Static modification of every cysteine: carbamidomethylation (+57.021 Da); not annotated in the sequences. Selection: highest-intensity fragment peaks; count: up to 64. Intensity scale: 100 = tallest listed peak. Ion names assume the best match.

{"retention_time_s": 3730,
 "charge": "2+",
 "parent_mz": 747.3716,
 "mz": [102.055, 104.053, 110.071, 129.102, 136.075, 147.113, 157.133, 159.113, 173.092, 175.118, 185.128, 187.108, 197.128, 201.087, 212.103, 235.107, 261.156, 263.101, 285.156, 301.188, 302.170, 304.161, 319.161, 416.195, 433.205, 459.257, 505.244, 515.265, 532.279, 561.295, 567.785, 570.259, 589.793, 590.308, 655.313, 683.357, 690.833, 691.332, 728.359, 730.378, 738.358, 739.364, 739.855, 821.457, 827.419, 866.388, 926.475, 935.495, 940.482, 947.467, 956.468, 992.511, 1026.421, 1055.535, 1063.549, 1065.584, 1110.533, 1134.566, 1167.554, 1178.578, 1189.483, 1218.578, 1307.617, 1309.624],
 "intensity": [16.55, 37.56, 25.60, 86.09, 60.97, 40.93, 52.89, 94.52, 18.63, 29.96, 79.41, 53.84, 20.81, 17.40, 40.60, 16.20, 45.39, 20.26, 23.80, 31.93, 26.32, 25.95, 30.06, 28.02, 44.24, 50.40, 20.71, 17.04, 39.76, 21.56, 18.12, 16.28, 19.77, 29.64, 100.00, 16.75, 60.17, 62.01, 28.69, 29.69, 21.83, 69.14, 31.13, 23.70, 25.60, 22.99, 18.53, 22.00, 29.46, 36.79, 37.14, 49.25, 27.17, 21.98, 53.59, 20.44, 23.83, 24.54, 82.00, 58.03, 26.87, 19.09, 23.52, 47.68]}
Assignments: immonium E at 102.055, immonium M at 104.053, a(2) at 157.133, y(1) at 175.118, b(2) at 185.128, y(2) at 304.161, y(3) at 433.205, y(9)++ at 532.279, y(4) at 561.295, y(10)++ at 589.793, y(11)++ at 655.313, y(12)++ at 690.833, y(12)++ 13C at 691.332, prec-H2O++ at 738.358, y(6) at 821.457, y(7) at 935.495, y(8) at 992.511, y(9) at 1063.549, y(10) at 1178.578, y(11) at 1309.624
Peptide: IAMDAGNFLKEER
ID confidence: secure, 99%
Mods: none; Chemical formula: C64H104N18O21S; Calculated mass: 1492.7344 Da; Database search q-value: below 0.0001; Species: Bacteroides intestinalis; Measured neutral mass: 1492.729 Da; Residues the ladder does not order: F8-L9
Probably mixed in: ATGVGYDELATVDGK (2+), giving y(1) at 147.113, b(2) at 173.092, y(3) at 319.161, y(9) at 947.467, y(10) at 1110.533, y(11) at 1167.554

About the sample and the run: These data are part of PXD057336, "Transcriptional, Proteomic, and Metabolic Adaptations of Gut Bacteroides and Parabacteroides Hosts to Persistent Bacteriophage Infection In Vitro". Enzymatic digestion was performed using trypsin. For these measurements the instrument was Orbitrap Exploris 480 and fragmentation was done by HCD.